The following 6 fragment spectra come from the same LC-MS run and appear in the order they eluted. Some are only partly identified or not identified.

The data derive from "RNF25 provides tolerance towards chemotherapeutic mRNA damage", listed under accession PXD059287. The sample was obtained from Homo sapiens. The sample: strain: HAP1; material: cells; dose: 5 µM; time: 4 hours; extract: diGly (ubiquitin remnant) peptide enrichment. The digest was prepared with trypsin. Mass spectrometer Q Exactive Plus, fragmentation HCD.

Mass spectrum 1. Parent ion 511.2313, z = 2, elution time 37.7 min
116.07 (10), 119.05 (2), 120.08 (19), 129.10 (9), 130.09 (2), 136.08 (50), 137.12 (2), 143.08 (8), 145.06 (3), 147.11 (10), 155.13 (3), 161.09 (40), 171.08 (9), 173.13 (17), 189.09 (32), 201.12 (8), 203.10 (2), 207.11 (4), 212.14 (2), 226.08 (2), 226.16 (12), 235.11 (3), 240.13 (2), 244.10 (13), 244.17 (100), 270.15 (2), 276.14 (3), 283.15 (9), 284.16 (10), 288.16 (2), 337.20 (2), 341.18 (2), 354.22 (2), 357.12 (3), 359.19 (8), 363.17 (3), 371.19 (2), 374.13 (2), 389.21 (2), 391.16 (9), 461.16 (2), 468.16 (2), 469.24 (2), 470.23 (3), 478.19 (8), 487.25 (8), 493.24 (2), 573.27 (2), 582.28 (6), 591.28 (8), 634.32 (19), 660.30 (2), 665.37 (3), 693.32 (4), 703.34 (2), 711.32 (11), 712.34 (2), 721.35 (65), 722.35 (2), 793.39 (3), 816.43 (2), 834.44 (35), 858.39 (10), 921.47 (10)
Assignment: YFEC[+125.0477]QAK[+8.0142]
Probability: 90%
Assigned peaks: 120.08 immonium F; 136.08 immonium Y; 137.12 y1-H2O; 155.13 y1; 283.15 a2; 337.20 y3-NH3; 354.22 y3; 582.28 y4; 693.32 y5-H2O; 711.32 y5; 858.39 y6

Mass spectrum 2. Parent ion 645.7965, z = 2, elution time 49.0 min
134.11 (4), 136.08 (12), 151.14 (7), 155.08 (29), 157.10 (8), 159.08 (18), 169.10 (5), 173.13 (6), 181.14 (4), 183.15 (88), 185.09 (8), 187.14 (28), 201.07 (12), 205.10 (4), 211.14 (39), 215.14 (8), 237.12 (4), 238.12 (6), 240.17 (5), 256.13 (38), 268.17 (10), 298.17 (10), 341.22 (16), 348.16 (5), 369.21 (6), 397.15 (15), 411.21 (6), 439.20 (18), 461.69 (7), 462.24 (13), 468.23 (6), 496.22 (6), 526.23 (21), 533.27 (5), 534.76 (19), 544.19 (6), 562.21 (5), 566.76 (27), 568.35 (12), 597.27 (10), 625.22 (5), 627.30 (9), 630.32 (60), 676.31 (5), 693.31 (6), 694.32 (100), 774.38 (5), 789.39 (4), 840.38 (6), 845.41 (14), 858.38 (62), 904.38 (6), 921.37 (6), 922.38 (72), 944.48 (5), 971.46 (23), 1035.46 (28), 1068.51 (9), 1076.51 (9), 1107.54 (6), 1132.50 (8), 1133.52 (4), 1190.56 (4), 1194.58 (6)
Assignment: TGPLC[+125.0477]PAC[+125.0477]M[+15.9949]K[+4.0251]
Probability: 90%
Assigned peaks: 134.11 y1-NH3; 151.14 y1; 159.08 b2; 238.12 b3-H2O; 256.13 b3; 268.17 internal GPL; 298.17 y2; 341.22 a4; 369.21 b4; 397.15 internal C[+125.0477]PA; 439.20 internal PLC[+125.0477]; 461.69 y6++; 496.22 internal GPLC[+125.0477]; 526.23 y3; 533.27 y4-CH4SO; 534.76 y8-CH4SO++; 544.19 internal PAC[+125.0477]M[+15.9949]; 566.76 y8++; 597.27 b5; 630.32 y5-CH4SO; 676.31 b6-H2O; 694.32 b6; 858.38 y6-CH4SO; 922.38 y6; 971.46 y7-CH4SO; 1035.46 y7

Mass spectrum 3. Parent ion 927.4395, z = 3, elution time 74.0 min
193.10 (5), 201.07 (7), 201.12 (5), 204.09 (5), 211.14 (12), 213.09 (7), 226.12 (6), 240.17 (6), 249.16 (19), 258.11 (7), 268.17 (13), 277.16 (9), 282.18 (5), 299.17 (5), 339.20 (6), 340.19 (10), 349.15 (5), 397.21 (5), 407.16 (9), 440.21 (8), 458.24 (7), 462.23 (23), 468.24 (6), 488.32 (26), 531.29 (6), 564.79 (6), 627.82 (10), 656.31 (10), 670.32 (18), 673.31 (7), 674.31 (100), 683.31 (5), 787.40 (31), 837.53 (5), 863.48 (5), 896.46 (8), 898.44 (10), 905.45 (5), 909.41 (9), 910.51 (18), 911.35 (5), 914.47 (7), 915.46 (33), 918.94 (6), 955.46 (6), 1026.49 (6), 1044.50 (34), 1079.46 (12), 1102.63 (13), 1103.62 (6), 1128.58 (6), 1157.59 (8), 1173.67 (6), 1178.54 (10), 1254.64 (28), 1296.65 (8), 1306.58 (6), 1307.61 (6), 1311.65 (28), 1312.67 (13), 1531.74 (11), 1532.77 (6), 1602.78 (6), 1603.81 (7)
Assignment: YIYDQC[+125.0477]PAVAGYGPIEQLPDYNR[+10.0083]
Probability: 90%
Assigned peaks: 211.14 internal PI; 213.09 internal PD; 249.16 a2; 258.11 internal EQ; 268.17 internal PAV; 277.16 b2; 299.17 y2; 339.20 internal QLP; 340.19 internal PIE; 349.15 internal AGYG; 397.21 internal GPIE; 407.16 internal YDQ; 440.21 b3; 462.23 y3; 468.24 internal PIEQ; 627.82 y10++; 656.31 y5-H2O; 674.31 y5; 683.31 b5; 787.40 y6; 898.44 y7-NH3; 911.35 b6; 915.46 y7; 1026.49 y8-H2O; 1044.50 y8; 1079.46 b8; 1157.59 y9; 1178.54 b9; 1254.64 y10; 1306.58 b11; 1311.65 y11; 1531.74 y13; 1602.78 y14

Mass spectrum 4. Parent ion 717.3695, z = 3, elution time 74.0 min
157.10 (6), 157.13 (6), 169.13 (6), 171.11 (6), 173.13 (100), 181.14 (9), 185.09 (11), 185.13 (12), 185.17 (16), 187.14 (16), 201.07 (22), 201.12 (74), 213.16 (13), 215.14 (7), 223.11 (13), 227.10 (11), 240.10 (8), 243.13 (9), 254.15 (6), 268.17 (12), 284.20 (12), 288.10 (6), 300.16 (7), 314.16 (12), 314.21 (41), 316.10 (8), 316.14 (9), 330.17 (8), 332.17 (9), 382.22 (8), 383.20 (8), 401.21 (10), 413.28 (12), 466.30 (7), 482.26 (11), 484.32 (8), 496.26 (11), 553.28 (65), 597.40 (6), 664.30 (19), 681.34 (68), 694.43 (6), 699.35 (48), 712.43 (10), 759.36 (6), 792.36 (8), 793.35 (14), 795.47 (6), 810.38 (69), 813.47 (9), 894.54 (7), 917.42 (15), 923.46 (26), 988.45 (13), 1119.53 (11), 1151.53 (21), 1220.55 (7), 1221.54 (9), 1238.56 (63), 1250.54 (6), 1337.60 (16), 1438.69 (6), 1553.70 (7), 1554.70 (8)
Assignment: TVLVALDTVSC[+125.0477]LEQGNNSR[+6.0201]
Probability: 90%
Assigned peaks: 157.13 internal AL-CO; 171.11 internal VA; 173.13 a2; 181.14 y1; 185.13 internal AL; 185.17 internal VL-CO; 201.12 b2; 213.16 internal VL; 215.14 internal LE-CO; 243.13 internal LE; 268.17 y2; 284.20 internal LVA; 288.10 internal SC[+125.0477]-CO; 300.16 internal ALD; 314.21 b3; 316.10 internal SC[+125.0477]; 330.17 internal LDT; 332.17 y6-H2O++; 382.22 y3; 401.21 internal ALDT; 413.28 b4; 466.30 b5-H2O; 484.32 b5; 496.26 y4; 553.28 y5; 597.40 b6; 664.30 y6-NH3; 681.34 y6; 694.43 b7-H2O; 712.43 b7; 792.36 y7-H2O; 793.35 y7-NH3; 795.47 b8-H2O; 810.38 y7; 813.47 b8; 894.54 b9-H2O; 923.46 y8; 1151.53 y9; 1220.55 y10-H2O; 1221.54 y10-NH3; 1238.56 y10; 1438.69 y12; 1553.70 y13; 1554.70 y13 13C

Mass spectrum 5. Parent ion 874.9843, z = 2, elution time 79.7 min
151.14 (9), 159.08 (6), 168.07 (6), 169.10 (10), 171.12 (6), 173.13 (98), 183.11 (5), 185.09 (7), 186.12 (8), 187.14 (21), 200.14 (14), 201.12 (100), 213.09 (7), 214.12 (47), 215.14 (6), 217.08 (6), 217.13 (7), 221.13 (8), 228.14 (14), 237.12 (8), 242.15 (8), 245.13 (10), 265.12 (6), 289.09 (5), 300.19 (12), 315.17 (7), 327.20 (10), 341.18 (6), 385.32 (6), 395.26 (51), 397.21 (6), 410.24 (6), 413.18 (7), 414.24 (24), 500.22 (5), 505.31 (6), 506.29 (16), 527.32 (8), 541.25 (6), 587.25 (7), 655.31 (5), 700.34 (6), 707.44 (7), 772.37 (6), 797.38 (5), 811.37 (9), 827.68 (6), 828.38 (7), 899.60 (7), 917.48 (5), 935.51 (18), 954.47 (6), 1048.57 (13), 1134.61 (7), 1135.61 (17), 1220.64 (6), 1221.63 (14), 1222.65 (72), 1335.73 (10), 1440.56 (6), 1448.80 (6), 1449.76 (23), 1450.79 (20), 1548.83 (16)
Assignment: TVVNISSLC[+125.0477]ALQPFK[+4.0251]
Probability: 90%
Assigned peaks: 151.14 y1; 173.13 a2; 183.11 b2-H2O; 186.12 internal VN-CO; 200.14 internal NI-CO; 201.12 b2; 214.12 internal VN; 228.14 internal NI; 242.15 internal LQ; 245.13 internal PF; 300.19 b3; 327.20 internal VNI; 395.26 y3; 397.21 b4-NH3; 410.24 internal ALQP; 414.24 b4; 500.22 internal SLC[+125.0477]A; 505.31 y4-H2O; 506.29 y4-NH3; 527.32 b5; 541.25 internal C[+125.0477]ALQ; 707.44 y6; 935.51 y7; 1048.57 y8; 1135.61 y9; 1222.65 y10; 1335.73 y11; 1449.76 y12; 1548.83 y13

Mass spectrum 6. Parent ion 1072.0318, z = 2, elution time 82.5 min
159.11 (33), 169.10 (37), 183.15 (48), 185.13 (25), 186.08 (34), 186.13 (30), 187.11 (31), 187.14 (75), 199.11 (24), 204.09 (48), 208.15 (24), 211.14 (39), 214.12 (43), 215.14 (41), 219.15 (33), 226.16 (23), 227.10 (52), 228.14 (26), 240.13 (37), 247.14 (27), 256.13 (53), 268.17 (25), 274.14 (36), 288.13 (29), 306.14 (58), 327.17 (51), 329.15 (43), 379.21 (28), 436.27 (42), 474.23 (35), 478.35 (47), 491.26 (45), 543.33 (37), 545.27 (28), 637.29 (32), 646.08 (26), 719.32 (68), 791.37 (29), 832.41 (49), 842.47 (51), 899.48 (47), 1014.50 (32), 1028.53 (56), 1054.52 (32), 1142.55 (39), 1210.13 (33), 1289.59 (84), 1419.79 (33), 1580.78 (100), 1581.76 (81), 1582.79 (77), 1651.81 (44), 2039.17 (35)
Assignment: SVSAFAPIC[+125.0477]NPVLC[+125.0477]PW[+3.9949]GK
Probability: 40%
Assigned peaks: 159.11 a2; 169.10 b2-H2O; 186.13 y2-H2O; 187.11 b2; 256.13 b3-H2O; 274.14 b3; 327.17 b4-H2O; 474.23 b5-H2O; 491.26 y4; 545.27 b6-H2O; 719.32 y5; 832.41 y6; 1028.53 y8; 1142.55 y9; 1580.78 y12; 1651.81 y13